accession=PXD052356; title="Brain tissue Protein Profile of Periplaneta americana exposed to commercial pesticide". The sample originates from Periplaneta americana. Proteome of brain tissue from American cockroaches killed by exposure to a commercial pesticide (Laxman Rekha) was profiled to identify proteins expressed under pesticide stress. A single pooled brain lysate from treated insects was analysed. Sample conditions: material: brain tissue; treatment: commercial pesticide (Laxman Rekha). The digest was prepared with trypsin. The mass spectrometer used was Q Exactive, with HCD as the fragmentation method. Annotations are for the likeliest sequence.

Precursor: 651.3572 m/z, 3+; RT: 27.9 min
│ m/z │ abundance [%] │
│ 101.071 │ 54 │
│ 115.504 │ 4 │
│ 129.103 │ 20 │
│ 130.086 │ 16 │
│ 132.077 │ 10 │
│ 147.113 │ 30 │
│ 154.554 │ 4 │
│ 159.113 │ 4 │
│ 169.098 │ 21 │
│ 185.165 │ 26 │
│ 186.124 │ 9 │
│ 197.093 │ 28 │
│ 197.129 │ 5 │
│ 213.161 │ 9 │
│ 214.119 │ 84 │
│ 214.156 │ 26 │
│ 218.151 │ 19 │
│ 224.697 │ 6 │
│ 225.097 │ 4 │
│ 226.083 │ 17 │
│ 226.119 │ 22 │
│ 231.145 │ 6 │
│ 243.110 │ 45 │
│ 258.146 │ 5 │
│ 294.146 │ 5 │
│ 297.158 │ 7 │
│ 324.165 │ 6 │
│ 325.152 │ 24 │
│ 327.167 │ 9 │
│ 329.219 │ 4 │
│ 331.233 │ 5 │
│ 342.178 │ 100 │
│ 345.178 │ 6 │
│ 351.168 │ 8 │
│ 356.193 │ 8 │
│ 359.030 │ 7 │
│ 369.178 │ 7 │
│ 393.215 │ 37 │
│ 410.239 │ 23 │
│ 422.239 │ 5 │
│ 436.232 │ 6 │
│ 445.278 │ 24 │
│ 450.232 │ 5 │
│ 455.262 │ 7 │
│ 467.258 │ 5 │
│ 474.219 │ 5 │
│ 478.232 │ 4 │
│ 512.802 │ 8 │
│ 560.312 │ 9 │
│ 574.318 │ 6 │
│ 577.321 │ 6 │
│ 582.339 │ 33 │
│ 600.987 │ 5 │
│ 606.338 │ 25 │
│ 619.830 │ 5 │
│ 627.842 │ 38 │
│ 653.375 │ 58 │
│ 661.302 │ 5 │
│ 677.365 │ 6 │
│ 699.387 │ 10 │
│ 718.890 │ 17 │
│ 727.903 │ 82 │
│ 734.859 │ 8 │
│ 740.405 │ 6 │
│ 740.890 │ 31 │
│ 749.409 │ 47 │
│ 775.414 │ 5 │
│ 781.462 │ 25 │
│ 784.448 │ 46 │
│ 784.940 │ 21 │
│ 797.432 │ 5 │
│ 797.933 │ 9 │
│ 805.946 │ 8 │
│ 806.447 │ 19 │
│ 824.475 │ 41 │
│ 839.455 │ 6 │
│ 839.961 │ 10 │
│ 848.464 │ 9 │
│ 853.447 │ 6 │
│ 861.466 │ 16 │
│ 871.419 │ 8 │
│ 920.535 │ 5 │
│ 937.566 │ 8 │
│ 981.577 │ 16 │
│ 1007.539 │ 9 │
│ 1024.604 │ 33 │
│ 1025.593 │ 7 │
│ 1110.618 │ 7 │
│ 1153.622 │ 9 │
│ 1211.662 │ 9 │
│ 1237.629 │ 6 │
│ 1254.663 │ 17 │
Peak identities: 101.071 [imm(Q)]; 129.103 [y1-H2O]; 130.086 [y1-NH3]; 147.113 [y1]; 186.124 [a2]; 197.093 [b2-NH3]; 214.119 [b2]; 218.151 [y2]; 243.110 [int(NQ)]; 258.146 [int(IGS)]; 324.165 [b3-H2O]; 325.152 [b3-NH3]; 331.233 [y3]; 342.178 [b3]; 345.178 [int(GSVT)]; 356.193 [int(NQI)]; 436.232 [int(AHNL)]; 445.278 [y4]; 455.262 [b4]; 512.802 [y9^2+]; 577.321 [y10^2+]; 582.339 [y5]; 627.842 [y11^2+]; 653.375 [y6]; 677.365 [y12^2+]; 740.405 [y14-H2O^2+]; 740.890 [y14-NH3^2+]; 749.409 [y14^2+]; 797.432 [y15-NH3^2+]; 797.933 [y15-NH3^2+ 13C]; 805.946 [y15^2+]; 824.475 [y7]; 861.466 [y16-NH3^2+]; 920.535 [y8-NH3]; 937.566 [y8]; 1024.604 [y9]; 1153.622 [y10]; 1254.663 [y11]
Candidate sequences:
- VNQIGSVTESIK(+43.01)AHNLAK, 90%
Modified residues: carbamylation on K12
Formula: C83H142N26O28
Explained intensity: 56%
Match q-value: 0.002
Protein match: Enolase (A0A2P0XIF0)
Residues: 345-362
Neutral mass: 1951.050 Da
Order not fixed by the main ion series: V1-N2, G5-S6